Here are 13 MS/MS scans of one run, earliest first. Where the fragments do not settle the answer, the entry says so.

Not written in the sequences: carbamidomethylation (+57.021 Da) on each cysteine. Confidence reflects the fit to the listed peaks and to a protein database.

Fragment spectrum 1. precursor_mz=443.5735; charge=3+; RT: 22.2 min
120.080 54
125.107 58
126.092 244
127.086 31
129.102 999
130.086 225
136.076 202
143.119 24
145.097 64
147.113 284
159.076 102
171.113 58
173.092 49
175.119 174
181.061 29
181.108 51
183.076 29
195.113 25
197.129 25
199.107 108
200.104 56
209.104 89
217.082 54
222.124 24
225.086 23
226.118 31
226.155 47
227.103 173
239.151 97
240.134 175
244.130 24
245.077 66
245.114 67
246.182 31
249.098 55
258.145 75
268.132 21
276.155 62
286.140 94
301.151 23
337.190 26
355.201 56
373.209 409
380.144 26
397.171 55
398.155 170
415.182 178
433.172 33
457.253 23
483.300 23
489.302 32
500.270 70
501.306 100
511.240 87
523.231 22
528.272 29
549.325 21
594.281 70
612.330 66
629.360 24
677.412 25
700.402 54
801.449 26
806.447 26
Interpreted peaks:
147.113  y1
276.155  y2
373.209  y3
501.306  y4
629.360  y5
700.402  y6
801.449  y7
171.113  b1
286.140  b2
415.182  b3
528.272  b4
129.102  y1-H2O
130.086  y1-NH3
355.201  y3-H2O
483.300  y4-H2O
612.330  y5-NH3
268.132  b2-H2O
397.171  b3-H2O
398.155  b3-NH3
511.240  b4-NH3
143.119  a1
258.145  a2
500.270  a4
301.151  TAQ internal
Hits:
* [Acetyl]-KDEITAQKPEK (confidence 90%)
Theoretical neutral mass: 1327.6983 Da
Matched intensity: 56%
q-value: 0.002
Organism: Treponema denticola
Measured neutral mass: 1327.699 Da

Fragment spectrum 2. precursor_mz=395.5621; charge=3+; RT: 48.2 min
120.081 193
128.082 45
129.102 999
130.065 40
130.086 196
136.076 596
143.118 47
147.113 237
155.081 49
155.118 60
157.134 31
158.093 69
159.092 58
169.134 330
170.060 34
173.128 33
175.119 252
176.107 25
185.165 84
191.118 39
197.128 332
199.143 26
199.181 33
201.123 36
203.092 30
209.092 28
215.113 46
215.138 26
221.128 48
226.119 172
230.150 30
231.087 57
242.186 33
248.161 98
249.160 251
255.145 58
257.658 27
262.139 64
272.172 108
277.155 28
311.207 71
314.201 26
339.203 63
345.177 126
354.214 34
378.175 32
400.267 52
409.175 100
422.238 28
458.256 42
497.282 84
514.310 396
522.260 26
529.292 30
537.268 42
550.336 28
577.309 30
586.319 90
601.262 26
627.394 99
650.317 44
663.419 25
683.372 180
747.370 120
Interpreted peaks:
147.113  y1
262.139  y2
409.175  y3
522.260  y4
650.317  y6
747.370  y7
197.128  b2
663.419  b7
129.102  y1-H2O
130.086  y1-NH3
345.177  y3-CH4SO
586.319  y6-CH4SO
683.372  y7-CH4SO
169.134  a2
226.119  PGA internal
339.203  PGAI internal
354.214  KPGA internal
601.262  PGAIM[Oxidation]D internal
Hits:
* [Delta:H(2)C(2)]-IGLKPGAIM[Oxidation]DK (confidence 85%)
Theoretical neutral mass: 1183.6635 Da
Matched intensity: 47%
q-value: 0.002
Organism: Treponema denticola
Measured neutral mass: 1183.664 Da

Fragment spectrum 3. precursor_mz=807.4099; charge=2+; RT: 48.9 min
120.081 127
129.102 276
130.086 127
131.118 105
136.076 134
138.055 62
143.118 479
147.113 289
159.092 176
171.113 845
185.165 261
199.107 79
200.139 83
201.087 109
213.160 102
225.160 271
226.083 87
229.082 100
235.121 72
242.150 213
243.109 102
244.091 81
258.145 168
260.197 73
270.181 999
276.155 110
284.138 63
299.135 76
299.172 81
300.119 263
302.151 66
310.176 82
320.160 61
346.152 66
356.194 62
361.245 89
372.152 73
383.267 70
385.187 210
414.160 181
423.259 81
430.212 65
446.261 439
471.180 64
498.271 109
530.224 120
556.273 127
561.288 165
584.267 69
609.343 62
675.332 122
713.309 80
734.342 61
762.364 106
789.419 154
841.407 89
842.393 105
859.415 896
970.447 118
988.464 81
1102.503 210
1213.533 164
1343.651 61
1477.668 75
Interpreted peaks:
147.113  y1
276.155  y2
446.261  y4
561.288  y5
675.332  y6
762.364  y7
859.415  y8
430.212  y8^2
988.464  y9
1102.503  y10
1343.651  y12
171.113  b2
270.181  b3
383.267  b4
129.102  y1-H2O
130.086  y1-NH3
258.145  y2-H2O
841.407  y8-H2O
842.393  y8-NH3
970.447  y9-H2O
1213.533  y11-NH3
143.118  a2
185.165  IV-CO internal
213.160  IV internal
226.083  NE-H2O internal
242.150  IQ internal
243.109  QN internal
244.091  NE internal
299.135  PSN internal
356.194  IQN internal
372.152  QNE internal
414.160  PSND internal
471.180  PSNDG internal
584.267  PSNDGL internal
Hits:
* GIVIQNEPSNDGLEK isolated at M+1 (confidence 90%)
Theoretical neutral mass: 1611.8104 Da
Matched intensity: 69%
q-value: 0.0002
Organism: Treponema denticola
Measured neutral mass: 1612.805 Da (M+1 peak)

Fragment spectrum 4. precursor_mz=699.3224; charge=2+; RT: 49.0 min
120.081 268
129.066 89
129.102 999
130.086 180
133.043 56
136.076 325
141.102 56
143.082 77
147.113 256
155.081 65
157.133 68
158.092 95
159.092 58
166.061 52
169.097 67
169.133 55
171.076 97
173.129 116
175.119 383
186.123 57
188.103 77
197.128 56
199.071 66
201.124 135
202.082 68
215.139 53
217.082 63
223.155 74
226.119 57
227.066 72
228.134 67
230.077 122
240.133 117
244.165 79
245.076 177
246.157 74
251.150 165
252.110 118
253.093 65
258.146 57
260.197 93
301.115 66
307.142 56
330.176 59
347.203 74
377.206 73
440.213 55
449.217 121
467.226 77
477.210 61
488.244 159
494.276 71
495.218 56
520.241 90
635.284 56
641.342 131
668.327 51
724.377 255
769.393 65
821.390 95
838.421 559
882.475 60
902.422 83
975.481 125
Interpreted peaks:
175.119  y1
246.157  y2
347.203  y3
494.276  y4
641.342  y5
902.422  y7
520.241  y8^2
245.076  b2
495.218  b4
158.092  y1-NH3
330.176  y3-NH3
724.377  y6-CH4SO
838.421  y7-CH4SO
975.481  y8-CH4SO
488.244  y8-CH4SO^2
227.066  b2-H2O
477.210  b4-H2O
217.082  a2
467.226  a4
120.081  F immonium
Hits:
* EDLHNM[Oxidation]FFTAR isolated at M+1 (confidence 99%)
Theoretical neutral mass: 1395.6241 Da
Matched intensity: 38%
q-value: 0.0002
Organism: Treponema denticola
Measured neutral mass: 1396.630 Da (M+1 peak)

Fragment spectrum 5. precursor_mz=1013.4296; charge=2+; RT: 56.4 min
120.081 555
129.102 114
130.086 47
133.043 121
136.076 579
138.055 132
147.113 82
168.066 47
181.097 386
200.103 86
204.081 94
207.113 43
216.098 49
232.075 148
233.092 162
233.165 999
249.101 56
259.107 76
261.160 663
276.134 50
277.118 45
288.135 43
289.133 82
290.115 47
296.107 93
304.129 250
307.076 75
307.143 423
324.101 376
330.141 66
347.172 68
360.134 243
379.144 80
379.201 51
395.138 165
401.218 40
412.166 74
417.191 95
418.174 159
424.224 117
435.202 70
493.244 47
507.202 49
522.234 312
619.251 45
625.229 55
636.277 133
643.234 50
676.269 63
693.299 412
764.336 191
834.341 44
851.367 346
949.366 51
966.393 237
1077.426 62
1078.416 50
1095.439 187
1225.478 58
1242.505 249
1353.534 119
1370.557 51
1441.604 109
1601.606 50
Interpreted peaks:
147.113  y1
307.143  y2
435.202  y3
522.234  y4
636.277  y5
693.299  y6
764.336  y7
851.367  y8
966.393  y9
1095.439  y10
1242.505  y11
1370.557  y12
1441.604  y13
261.160  b2
424.224  b3
129.102  y1-H2O
130.086  y1-NH3
289.133  y2-H2O
290.115  y2-NH3
417.191  y3-H2O
418.174  y3-NH3
619.251  y5-NH3
676.269  y6-NH3
834.341  y8-NH3
949.366  y9-NH3
1077.426  y10-H2O
1078.416  y10-NH3
1225.478  y11-NH3
1353.534  y12-NH3
233.165  a2
200.103  AQ internal
204.081  CA-CO internal
216.098  SQ internal
232.075  CA internal
259.107  FE-H2O internal
276.134  QF internal
277.118  FE internal
296.107  YC-CO internal
324.101  YC internal
330.141  NSQ internal
347.172  AQF internal
360.134  CAQ internal
395.138  YCA internal
507.202  CAQF internal
120.081  F immonium
133.043  C(cam) immonium
136.076  Y immonium
Hits:
* FIYCAQFEDSAGNSQCK isolated at M+1 (confidence 99%)
Theoretical neutral mass: 2023.8404 Da
Matched intensity: 84%
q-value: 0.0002
Organism: Treponema denticola
Measured neutral mass: 2024.845 Da (M+1 peak)

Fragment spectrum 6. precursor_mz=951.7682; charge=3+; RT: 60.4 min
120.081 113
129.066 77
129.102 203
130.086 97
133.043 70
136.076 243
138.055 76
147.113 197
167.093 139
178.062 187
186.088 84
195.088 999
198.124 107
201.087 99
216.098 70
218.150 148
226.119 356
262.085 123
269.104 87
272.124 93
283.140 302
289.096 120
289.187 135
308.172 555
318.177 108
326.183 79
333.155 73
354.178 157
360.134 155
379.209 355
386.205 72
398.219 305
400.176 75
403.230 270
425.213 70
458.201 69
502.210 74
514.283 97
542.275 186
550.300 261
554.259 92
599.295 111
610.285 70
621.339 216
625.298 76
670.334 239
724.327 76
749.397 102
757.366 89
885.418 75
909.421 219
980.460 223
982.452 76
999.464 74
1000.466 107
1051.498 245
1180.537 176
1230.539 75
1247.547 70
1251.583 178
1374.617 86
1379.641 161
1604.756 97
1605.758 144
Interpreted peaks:
147.113  y1
218.150  y2
289.187  y3
403.230  y4
550.300  y5
621.339  y6
749.397  y7
909.421  y8
980.460  y9
1051.498  y10
1180.537  y11
1251.583  y12
1379.641  y14
1604.756  y16
195.088  b2
308.172  b3
379.209  b4
542.275  b5
599.295  b6
670.334  b7
757.366  b8
885.418  b9
999.464  b10
1247.547  b12
129.102  y1-H2O
130.086  y1-NH3
386.205  y4-NH3
982.452  b10-NH3
1230.539  b12-NH3
167.093  a2
129.066  GA internal
186.088  QG internal
198.124  PQ-CO internal
201.087  AE internal
216.098  SQ internal
226.119  PQ internal
262.085  NM[Oxidation] internal
272.124  AAE internal
283.140  PQG internal
289.096  CQ internal
333.155  AFN internal
354.178  PQGA internal
360.134  ACQ internal
425.213  PQGAA internal
554.259  PQGAAE internal
120.081  F immonium
133.043  C(cam) immonium
136.076  Y immonium
1000.466  b10+i
1605.758  y16+i
Hits:
* GHIAYGASQNM[Oxidation]TPQGAAEAACQAFNAAK isolated at M+2 (confidence 98%)
Theoretical neutral mass: 2850.2814 Da
Matched intensity: 86%
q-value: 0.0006
Organism: Treponema denticola
Measured neutral mass: 2852.283 Da (M+2 peak)

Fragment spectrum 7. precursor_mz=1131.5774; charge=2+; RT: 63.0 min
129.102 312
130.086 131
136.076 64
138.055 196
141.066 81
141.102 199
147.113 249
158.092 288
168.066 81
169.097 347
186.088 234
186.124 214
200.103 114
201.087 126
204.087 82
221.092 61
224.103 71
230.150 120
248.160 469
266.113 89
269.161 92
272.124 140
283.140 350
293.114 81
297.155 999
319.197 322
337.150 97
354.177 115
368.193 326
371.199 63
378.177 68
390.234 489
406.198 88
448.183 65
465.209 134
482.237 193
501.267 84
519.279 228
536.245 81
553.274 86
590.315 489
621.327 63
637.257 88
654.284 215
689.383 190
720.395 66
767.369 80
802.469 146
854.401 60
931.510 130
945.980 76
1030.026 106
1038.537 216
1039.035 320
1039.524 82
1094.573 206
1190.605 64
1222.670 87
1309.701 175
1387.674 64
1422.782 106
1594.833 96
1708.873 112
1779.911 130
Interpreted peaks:
147.113  y1
248.160  y2
319.197  y3
390.234  y4
519.279  y5
590.315  y6
689.383  y7
802.469  y8
931.510  y9
1094.573  y10
1222.670  y11
1309.701  y12
1422.782  y13
1594.833  y15
1708.873  y16
1779.911  y17
1038.537  y20^2
186.088  b2
283.140  b3
354.177  b4
482.237  b5
553.274  b6
129.102  y1-H2O
130.086  y1-NH3
230.150  y2-H2O
501.267  y5-H2O
945.980  y18-NH3^2
1030.026  y20-NH3^2
266.113  b3-NH3
337.150  b4-NH3
465.209  b5-NH3
536.245  b6-NH3
158.092  a2
141.102  AP-CO internal
169.097  AP internal
200.103  AQ internal
201.087  AE internal
272.124  AEA internal
293.114  YE internal
297.155  PAQ internal
368.193  APAQ internal
406.198  YEL internal
136.076  Y immonium
1039.035  y20^2+i
Hits:
* NAPAQANGDLSKYELVAEAATK isolated at M+1 (confidence 99%)
Theoretical neutral mass: 2260.1335 Da
Matched intensity: 83%
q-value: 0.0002
Organism: Treponema denticola
Measured neutral mass: 2261.140 Da (M+1 peak)

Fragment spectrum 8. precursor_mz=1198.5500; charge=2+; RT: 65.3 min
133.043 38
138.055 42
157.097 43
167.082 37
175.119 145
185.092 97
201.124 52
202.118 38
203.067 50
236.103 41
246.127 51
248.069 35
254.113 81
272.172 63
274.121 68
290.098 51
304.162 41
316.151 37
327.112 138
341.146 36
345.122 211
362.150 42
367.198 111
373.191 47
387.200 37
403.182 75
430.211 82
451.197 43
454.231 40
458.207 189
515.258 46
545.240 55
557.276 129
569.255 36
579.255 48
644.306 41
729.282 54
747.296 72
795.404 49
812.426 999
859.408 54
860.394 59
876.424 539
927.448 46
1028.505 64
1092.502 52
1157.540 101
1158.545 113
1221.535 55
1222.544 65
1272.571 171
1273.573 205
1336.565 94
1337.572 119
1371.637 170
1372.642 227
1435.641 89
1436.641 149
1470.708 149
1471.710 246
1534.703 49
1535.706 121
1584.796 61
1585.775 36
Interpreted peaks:
175.119  y1
304.162  y2
451.197  y3
579.255  y4
876.424  y7
1092.502  y9
1221.535  y10
1336.565  y11
1435.641  y12
1534.703  y13
201.124  b2
316.151  b3
403.182  b4
747.296  b7
387.200  y3-CH4SO
515.258  y4-CH4SO
812.426  y7-CH4SO
927.448  y8-CH4SO
1028.505  y9-CH4SO
1157.540  y10-CH4SO
1272.571  y11-CH4SO
1371.637  y12-CH4SO
1470.708  y13-CH4SO
569.255  b6-H2O
729.282  b7-H2O
290.098  SDS internal
327.112  PSC-H2O internal
345.122  PSC internal
373.191  CIV internal
458.207  PSCI internal
557.276  PSCIV internal
133.043  C(cam) immonium
1158.545  y10-CH4SO+i
1222.544  y10+i
1273.573  y11-CH4SO+i
1337.572  y11+i
1372.642  y12-CH4SO+i
1436.641  y12+i
1471.710  y13-CH4SO+i
1535.706  y13+i
Hits:
* LSDSPSCIVVDETDPSLQM[Oxidation]ER isolated at M+2 (confidence 99%)
Theoretical neutral mass: 2393.0727 Da
Matched intensity: 80%
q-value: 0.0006
Organism: Treponema denticola
Measured neutral mass: 2395.085 Da (M+2 peak)

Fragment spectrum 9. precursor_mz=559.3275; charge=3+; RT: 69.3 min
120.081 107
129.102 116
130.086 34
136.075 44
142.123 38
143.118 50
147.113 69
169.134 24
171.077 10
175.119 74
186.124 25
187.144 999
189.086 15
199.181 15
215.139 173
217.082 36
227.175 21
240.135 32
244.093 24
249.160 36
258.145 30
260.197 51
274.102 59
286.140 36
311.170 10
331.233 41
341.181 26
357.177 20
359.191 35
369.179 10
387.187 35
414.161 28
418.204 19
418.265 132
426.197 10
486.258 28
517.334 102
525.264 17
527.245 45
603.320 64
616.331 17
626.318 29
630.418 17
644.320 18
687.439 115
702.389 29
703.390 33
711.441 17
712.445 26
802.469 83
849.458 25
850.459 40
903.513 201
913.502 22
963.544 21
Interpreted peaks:
175.119  y1
418.204  y3
603.320  y5
702.389  y6
849.458  y7
486.258  b4
120.081  F immonium
703.390  y6+i
850.459  y7+i
Hits:
* KN[Deamidated]ELLLIFVGKQDR isolated at M+2 (confidence 70%)
Measured neutral mass: 1674.961 Da (M+2 peak)

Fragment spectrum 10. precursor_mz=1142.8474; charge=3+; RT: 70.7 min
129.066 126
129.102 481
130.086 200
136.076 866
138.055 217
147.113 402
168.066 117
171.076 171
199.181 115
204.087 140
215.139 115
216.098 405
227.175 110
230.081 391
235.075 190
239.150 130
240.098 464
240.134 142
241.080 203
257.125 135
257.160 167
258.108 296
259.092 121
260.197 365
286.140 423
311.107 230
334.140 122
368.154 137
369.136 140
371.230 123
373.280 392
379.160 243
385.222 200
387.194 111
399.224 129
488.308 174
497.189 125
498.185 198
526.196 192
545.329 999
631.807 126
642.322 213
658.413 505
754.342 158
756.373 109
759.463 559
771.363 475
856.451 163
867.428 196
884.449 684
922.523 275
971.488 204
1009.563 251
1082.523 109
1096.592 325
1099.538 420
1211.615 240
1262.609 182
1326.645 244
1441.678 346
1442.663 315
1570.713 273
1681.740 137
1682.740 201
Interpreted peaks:
147.113  y1
260.197  y2
373.280  y3
488.308  y4
545.329  y5
658.413  y6
759.463  y7
922.523  y8
1009.563  y9
1096.592  y10
1211.615  y11
1326.645  y12
1441.678  y13
1570.713  y14
257.160  b2
385.222  b3
642.322  b5
771.363  b6
884.449  b7
971.488  b8
1099.538  b9
1262.609  b10
631.807  b10^2
129.102  y1-H2O
130.086  y1-NH3
371.230  y7-H2O^2
1681.740  y15-NH3
239.150  b2-H2O
240.134  b2-NH3
754.342  b6-NH3
867.428  b7-NH3
1082.523  b9-NH3
856.451  a7
199.181  LL-CO internal
215.139  TL internal
216.098  SQ internal
227.175  LL internal
235.075  M[Oxidation]S internal
240.098  QE-H2O internal
241.080  EE-H2O internal
257.125  QQ internal
258.108  QE internal
259.092  EE internal
286.140  LGD internal
311.107  YM[Oxidation] internal
379.160  SQY internal
399.224  LGDL internal
526.196  SQYM[Oxidation] internal
136.076  Y immonium
1682.740  y15-NH3+i
Hits:
* KQQQEEISQYM[Oxidation]STEQEDDDSSYTLGDLLK isolated at M+2 (confidence 99%)
Theoretical neutral mass: 3423.5148 Da
Matched intensity: 86%
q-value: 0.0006
Organism: Treponema denticola
Measured neutral mass: 3425.520 Da (M+2 peak)

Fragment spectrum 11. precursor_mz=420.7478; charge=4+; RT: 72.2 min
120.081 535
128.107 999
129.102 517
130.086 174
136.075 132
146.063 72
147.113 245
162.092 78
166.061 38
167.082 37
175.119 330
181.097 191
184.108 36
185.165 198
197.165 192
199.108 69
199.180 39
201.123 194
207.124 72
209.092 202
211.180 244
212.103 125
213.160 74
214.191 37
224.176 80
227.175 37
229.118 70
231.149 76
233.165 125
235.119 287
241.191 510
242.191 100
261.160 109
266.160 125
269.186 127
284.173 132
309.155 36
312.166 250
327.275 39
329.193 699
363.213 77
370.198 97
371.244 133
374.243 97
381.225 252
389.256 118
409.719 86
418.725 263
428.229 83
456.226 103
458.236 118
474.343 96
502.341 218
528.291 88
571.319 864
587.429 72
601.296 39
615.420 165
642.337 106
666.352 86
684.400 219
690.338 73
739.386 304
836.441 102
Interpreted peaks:
147.113  y1
284.173  y2
381.225  y3
528.291  y4
642.337  y5
739.386  y6
370.198  y6^2
836.441  y7
418.725  y7^2
389.256  b3
502.341  b4
615.420  b5
129.102  y1-H2O
130.086  y1-NH3
266.160  y2-H2O
363.213  y3-H2O
224.176  b2-H2O
371.244  b3-H2O
214.191  a2
474.343  a4
587.429  a5
309.155  PPN internal
374.243  LFL internal
456.226  PPNF internal
690.338  PPNFPH internal
120.081  F immonium
Hits:
* KLFLLVEPPNFPHK isolated at M+1 (confidence 99%)
Theoretical neutral mass: 1677.9606 Da
Matched intensity: 37%
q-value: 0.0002
Organism: Treponema denticola
Measured neutral mass: 1678.962 Da (M+1 peak)

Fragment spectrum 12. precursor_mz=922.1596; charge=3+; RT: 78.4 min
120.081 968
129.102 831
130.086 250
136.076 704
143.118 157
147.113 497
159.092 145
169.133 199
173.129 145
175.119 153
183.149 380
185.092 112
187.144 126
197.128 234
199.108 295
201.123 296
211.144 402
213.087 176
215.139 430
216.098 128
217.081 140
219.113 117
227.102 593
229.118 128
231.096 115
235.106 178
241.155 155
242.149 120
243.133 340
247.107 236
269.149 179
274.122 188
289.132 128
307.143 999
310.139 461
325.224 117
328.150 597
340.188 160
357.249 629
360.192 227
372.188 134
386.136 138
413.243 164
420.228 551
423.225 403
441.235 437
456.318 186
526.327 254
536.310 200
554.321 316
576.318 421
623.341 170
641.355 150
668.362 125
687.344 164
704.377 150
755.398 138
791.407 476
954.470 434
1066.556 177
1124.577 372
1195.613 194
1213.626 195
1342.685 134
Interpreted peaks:
147.113  y1
307.143  y2
420.228  y3
576.318  y5
704.377  y6
791.407  y7
954.470  y8
1124.577  y10
1195.613  y11
1342.685  y12
211.144  b2
340.188  b3
441.235  b4
554.321  b5
129.102  y1-H2O
130.086  y1-NH3
289.132  y2-H2O
687.344  y6-NH3
423.225  b4-H2O
536.310  b5-H2O
183.149  a2
413.243  a4
526.327  a5
169.133  PV-CO internal
173.129  LS-CO internal
185.092  SP internal
187.144  TI-CO internal
197.128  PV internal
199.108  PE-CO internal
201.123  LS internal
213.087  ET-H2O internal
215.139  TI internal
216.098  SQ internal
219.113  FA internal
227.102  PE internal
229.118  DL internal
231.096  ET internal
242.149  AGL internal
274.122  IC internal
310.139  PET-H2O internal
325.224  PVK internal
328.150  PET internal
372.188  SQGV internal
641.355  PETILS internal
668.362  PVKDLD internal
120.081  F immonium
136.076  Y immonium
Hits:
* IPETILSPVKDLDFAGLYSQGVICK isolated at M+1 (confidence 98%)
Theoretical neutral mass: 2762.4565 Da
Matched intensity: 81%
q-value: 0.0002
Organism: Treponema denticola
Measured neutral mass: 2763.457 Da (M+1 peak)

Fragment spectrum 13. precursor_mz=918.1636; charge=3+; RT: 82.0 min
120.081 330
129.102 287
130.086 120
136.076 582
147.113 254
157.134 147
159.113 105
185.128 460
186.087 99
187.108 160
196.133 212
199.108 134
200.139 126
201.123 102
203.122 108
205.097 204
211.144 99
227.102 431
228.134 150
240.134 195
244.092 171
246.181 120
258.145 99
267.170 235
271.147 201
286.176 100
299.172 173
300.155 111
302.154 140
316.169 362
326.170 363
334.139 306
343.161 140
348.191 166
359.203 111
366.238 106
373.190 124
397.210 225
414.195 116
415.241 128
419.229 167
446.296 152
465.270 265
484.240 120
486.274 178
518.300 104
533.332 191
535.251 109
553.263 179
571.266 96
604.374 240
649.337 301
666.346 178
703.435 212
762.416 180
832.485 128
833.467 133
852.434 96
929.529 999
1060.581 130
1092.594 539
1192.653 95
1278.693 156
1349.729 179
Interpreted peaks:
147.113  y1
246.181  y2
446.296  y4
533.332  y5
267.170  y5^2
604.374  y6
703.435  y7
832.485  y8
929.529  y9
465.270  y9^2
1092.594  y10
1278.693  y12
1349.729  y13
185.128  b2
316.169  b3
415.241  b4
486.274  b5
649.337  b6
762.416  b7
833.467  b8
1060.581  b10
129.102  y1-H2O
130.086  y1-NH3
157.134  a2
159.113  SV-CO internal
186.087  AN internal
187.108  SV internal
199.108  PE-CO internal
200.139  NL-CO internal
201.123  SI internal
227.102  PE internal
228.134  NL internal
240.134  VAS-H2O internal
244.092  DQ internal
258.145  VAS internal
299.172  LAN internal
300.155  EVA internal
302.154  AMV internal
326.170  PEV internal
343.161  NLD internal
348.191  AYL internal
373.190  AMVA internal
397.210  PEVA internal
414.195  ANLD internal
419.229  AYLA internal
484.240  PEVAS internal
136.076  Y immonium
Hits:
* LAMVAYLANLDQVASVYPEVASSIVK isolated at M+1 (confidence 98%)
Theoretical neutral mass: 2750.4565 Da
Matched intensity: 80%
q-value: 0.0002
Organism: Treponema denticola
Measured neutral mass: 2751.469 Da (M+1 peak)

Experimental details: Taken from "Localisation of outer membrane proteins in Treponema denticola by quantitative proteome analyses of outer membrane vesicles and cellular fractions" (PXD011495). The sample was obtained from Treponema denticola ATCC 35405. Conditions of this sample: strain: ATCC 35405. Digestion was done with trypsin. The mass spectrometer was Q Exactive.